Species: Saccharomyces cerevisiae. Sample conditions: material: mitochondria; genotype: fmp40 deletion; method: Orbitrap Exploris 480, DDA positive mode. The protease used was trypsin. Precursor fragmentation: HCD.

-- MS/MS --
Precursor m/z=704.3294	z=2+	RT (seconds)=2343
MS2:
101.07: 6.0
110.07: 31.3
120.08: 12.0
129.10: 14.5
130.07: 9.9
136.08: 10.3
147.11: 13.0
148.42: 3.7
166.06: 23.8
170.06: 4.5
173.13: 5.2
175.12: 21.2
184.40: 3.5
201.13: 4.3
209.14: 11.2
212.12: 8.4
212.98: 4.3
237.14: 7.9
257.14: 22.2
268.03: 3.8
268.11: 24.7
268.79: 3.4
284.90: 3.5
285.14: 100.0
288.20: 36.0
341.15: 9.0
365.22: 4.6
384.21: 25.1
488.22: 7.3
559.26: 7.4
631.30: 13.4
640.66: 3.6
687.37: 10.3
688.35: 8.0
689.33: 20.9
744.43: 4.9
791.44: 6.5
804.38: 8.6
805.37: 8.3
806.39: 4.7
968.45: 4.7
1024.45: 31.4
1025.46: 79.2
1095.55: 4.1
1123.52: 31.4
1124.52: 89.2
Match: FHVGYDAWQER
Posterior probability: 0.99
Modifications: none
Explained intensity: 40%
Backbone bonds with an ion: 3 of 10
Protein match: Protoporphyrinogen oxidase (HEM14, P40012)
Position in protein: 487-497
Organism: Saccharomyces cerevisiae
Order not fixed by the main ion series: F1-H2, G4-E10
Peaks accounted for:
101.07 Q immonium
110.07 H immonium
120.08 F immonium
136.08 Y immonium
175.12 y(1)
209.14 int. HV-CO
237.14 int. HV
257.14 a(2)
285.14 b(2)
384.21 b(3)
1024.45 y(8)
1123.52 y(9)